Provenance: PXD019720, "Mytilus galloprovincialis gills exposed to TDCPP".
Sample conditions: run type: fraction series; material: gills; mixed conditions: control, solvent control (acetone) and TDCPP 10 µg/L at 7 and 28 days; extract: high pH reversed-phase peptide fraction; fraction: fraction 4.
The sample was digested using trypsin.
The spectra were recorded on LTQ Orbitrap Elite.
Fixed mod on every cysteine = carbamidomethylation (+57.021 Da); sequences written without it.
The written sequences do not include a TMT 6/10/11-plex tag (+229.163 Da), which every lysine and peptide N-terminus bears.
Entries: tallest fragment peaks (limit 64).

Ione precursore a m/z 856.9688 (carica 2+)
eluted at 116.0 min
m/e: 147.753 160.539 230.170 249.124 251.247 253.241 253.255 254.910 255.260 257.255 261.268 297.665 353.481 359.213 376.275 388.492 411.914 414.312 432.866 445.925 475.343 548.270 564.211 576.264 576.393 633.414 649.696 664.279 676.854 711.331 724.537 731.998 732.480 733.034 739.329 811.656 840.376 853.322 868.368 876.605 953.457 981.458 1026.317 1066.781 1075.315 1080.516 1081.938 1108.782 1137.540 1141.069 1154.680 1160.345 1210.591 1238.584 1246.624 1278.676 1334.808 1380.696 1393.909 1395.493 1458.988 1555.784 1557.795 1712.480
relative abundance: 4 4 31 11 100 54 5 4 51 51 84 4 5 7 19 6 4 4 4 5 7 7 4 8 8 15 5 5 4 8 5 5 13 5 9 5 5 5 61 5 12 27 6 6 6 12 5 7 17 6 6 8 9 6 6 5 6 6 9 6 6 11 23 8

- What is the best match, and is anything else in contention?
  EGCYEIVGTVK
Conf.: near certain
Alternatives: none

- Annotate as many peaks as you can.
  376.275 [y1 +K]; 475.343 [y2 +V]; 576.393 [y3 +T]; 633.414 [y4 +G]; 732.480 [y5 +V]; 359.213 [b1 +E]; 576.264 [b3 +GC]; 739.329 [b4 +Y]; 868.368 [b5 +E]; 981.458 [b6 +I]; 1080.516 [b7 +V]; 1137.540 [b8 +G]; 1238.584 [b9 +T]; 548.270 [a3]; 711.331 [a4]; 840.376 [a5]; 953.457 [a6]; 1210.591 [a9]; 230.170 [cleaved tag]

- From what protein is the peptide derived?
  Adenylate kinase (MGAL_10B025828, A0A8B6CT20), residues 63 to 73; number of other genes with the same peptide: 1.

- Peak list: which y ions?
  y1, y2, y3, y4 and y5.